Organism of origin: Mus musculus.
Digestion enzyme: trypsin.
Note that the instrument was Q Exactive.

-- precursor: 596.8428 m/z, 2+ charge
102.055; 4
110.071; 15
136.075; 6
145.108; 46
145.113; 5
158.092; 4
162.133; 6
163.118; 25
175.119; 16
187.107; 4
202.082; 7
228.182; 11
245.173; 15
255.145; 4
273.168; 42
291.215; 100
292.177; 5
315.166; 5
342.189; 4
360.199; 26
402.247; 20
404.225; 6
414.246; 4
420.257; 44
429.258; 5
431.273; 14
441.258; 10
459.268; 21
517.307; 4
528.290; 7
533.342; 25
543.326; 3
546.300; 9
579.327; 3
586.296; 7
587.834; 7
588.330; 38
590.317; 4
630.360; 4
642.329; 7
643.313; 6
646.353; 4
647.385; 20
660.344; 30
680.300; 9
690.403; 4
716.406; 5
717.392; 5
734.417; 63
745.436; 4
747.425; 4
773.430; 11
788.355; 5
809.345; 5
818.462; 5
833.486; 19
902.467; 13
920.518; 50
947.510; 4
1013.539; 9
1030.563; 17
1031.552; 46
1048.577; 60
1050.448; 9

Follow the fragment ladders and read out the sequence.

The precursor ion at m/z 596.8428 carries charge 2+, so its neutral mass is 1191.671 Da.

Here is the y series, read from the C-terminus and starting from water plus a proton (19.018):
y1 291.215: +272.197 = K(+144.10)
y2 420.257: +129.042 = E
y3 533.342: +113.085 = L/I
y4 647.385: +114.043 = N
y5 734.417: +87.032 = S
y6 833.486: +99.069 = V
y7 920.518: +87.032 = S
Remaining mass between the last y ion and MH+: 272.16 = Q with the terminal +144.10

Here is the b series, read from the N-terminus and starting from a proton (1.007):
b1 273.168: +272.161 = Q with the terminal +144.10
b2 360.199: +87.031 = S
b3 459.268: +99.069 = V
b4 546.300: +87.032 = S
b5 660.344: +114.044 = N
b6 773.430: +113.086 = L/I
b7 902.467: +129.037 = E
Last b ion to whole peptide (MH+, less water): 272.20 = K(+144.10)

[+144.1021]-QSVSNLEK[+144.1021] matches; calculated mass 1191.670 Da. Note that the steps do not separate L from I.

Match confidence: firm, 99%
Fragment matches: 102.055 [immonium E]; 145.108 [cleaved tag]; 187.107 [internal-SV]; 202.082 [internal-SN]; 245.173 [a1]; 273.168 [b1]; 291.215 [y1]; 315.166 [internal-SNL]; 342.189 [b2-H2O]; 360.199 [b2]; 402.247 [y2-H2O]; 420.257 [y2]; 431.273 [a3]; 441.258 [b3-H2O]; 459.268 [b3]; 528.290 [b4-H2O]; 533.342 [y3]; 546.300 [b4]; 587.834 [parent-H2O^2]; 588.330 [parent-NH3^2]; 630.360 [y4-NH3]; 642.329 [b5-H2O]; 643.313 [b5-NH3]; 647.385 [y4]; 660.344 [b5]; 716.406 [y5-H2O]; 717.392 [y5-NH3]; 734.417 [y5]; 745.436 [a6]; 773.430 [b6]; 833.486 [y6]; 902.467 [b7]; 920.518 [y7]